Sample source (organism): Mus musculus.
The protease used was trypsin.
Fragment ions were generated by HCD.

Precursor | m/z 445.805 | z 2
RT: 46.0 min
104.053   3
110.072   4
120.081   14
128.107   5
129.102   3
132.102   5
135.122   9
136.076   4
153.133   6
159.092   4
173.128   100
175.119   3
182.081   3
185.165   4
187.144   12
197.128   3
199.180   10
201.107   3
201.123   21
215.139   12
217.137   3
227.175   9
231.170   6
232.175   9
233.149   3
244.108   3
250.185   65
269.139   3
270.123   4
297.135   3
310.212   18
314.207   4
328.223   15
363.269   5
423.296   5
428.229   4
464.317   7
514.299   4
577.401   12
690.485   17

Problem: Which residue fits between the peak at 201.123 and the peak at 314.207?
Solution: The spacing of 113.084 matches leucine or isoleucine (L/I), whose residue mass is 113.084.

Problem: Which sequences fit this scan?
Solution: SIILTIPK[+6.0201]
Match confidence: 0.99

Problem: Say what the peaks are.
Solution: 135.122 -> y1-H2O, 153.133 -> y1, 173.128 -> a2, 187.144 -> int. LT-CO, 197.128 -> int. LT-H2O, 199.180 -> int. II-CO, 201.123 -> b2, 215.139 -> int. LT, 227.175 -> int. II, 232.175 -> y2-H2O, 250.185 -> y2, 310.212 -> int. ILT-H2O, 314.207 -> b3, 328.223 -> int. ILT, 363.269 -> y3, 464.317 -> y4, 577.401 -> y5, 690.485 -> y6

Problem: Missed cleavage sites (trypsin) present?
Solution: Zero missed sites.

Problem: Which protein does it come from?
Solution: Coagulation factor XIII A chain (F13a1, Q8BH61), residues 625 to 632.